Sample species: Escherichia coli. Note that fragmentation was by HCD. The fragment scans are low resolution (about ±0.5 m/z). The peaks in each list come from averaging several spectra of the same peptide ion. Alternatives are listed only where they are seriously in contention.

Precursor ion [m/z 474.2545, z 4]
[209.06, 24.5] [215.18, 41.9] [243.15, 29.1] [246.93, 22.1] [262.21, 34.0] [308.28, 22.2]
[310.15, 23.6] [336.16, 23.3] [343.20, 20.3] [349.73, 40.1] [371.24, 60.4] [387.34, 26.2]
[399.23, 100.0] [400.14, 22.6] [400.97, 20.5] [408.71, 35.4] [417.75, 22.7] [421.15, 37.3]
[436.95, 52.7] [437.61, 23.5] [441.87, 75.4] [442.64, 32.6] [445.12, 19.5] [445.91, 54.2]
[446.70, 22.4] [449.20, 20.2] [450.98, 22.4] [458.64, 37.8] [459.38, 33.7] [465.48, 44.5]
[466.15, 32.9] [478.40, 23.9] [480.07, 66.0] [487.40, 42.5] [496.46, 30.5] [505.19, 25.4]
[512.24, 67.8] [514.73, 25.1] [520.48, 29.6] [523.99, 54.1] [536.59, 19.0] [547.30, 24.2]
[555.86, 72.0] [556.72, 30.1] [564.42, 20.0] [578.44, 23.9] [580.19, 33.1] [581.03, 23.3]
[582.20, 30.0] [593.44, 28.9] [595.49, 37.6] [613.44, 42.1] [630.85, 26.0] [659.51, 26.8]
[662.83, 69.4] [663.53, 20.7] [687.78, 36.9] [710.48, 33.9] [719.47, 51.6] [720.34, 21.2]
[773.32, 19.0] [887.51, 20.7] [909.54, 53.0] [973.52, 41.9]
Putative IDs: {"NQTLLTLHSLNM(ox)LHSR": "99%"}
Modifications: oxidation on M12
Chemical formula: C80H136N26O25S
Monoisotopic mass: 1892.9891 Da
Cleavages seen: 12 of 15
From protein: Lysine-sensitive aspartokinase 3 (lysC, P08660)
Location: 307-322
Organism: Escherichia coli
Fragment annotation: 215.18 -> a2, 243.15 -> b2, 262.21 -> y2, 371.24 -> y9 3+, 387.34 -> y6 2+, 399.23 -> y3, 400.14 -> y3 iso1, 408.71 -> y10 3+, 478.40 -> y8-H2O 2+, 480.07 -> y12 3+, 487.40 -> y8 2+, 505.19 -> b9 2+, 512.24 -> y4, 555.86 -> y9 2+, 659.51 -> y5, 662.83 -> y11 2+, 719.47 -> y12 2+, 773.32 -> y6, 973.52 -> y8